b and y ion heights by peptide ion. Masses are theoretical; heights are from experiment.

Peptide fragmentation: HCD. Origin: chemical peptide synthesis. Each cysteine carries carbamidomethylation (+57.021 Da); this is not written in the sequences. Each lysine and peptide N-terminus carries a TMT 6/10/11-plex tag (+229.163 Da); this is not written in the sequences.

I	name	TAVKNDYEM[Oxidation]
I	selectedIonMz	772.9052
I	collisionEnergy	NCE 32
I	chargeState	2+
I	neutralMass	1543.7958
m/z, I, label
166.053, 2, y1
331.218, 7, b1
402.255, 6, b2
429.794, 5, b4(2+)
486.816, 6, b5(2+)
501.323, 8, b3
544.329, 100, b6(2+)
625.861, 17, b7(2+)
690.382, 50, b8(2+)
1044.487, 3, y6
1087.651, 3, b6
1143.555, 1, y7
1214.592, 3, y8
1250.714, 1, b7
1379.757, 1, b8

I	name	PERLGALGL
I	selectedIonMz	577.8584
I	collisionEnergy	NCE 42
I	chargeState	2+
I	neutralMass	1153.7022
m/z, I, label
132.102, 61, y1
189.123, 100, y2
302.207, 15, y3
363.229, 7, b4(2+)
391.740, 29, b5(2+)
427.258, 59, b6(2+)
456.266, 46, b2
483.800, 32, b7(2+)
512.311, 24, b8(2+)
543.350, 2, y6
612.367, 5, b3
699.451, 39, y7
782.472, 15, b5
828.494, 7, y8
853.509, 22, b6
966.593, 5, b7
1023.615, 2, b8

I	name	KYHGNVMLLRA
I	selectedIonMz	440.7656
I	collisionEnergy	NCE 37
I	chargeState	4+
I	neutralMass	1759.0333
m/z, I, label
246.156, 8, y2
294.218, 23, b1(2+)
296.522, 44, b3(3+)
315.529, 29, b4(3+)
351.720, 2, y6(2+)
353.543, 52, b5(3+)
359.240, 37, y3
375.749, 88, b2(2+)
386.566, 3, b6(3+)
444.279, 41, b3(2+)
472.324, 88, y4
472.790, 49, b4(2+)
529.811, 100, b5(2+)
579.345, 10, b6(2+)
587.428, 4, b1
603.365, 57, y5
644.865, 2, b7(2+)
702.433, 11, y6
750.491, 2, b2
816.476, 3, y7
873.497, 3, y8

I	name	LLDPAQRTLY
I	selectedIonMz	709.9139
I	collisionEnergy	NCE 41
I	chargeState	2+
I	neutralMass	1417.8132
m/z, I, label
182.081, 1, y1
295.165, 1, y2
343.254, 25, b1
456.338, 13, b2
512.311, 3, b7(2+)
552.314, 3, y4
571.365, 86, b3
668.418, 5, b4
680.373, 2, y5
739.455, 11, b5
751.410, 2, y6
848.462, 100, y7
867.514, 4, b6
963.489, 2, y8
1076.573, 2, y9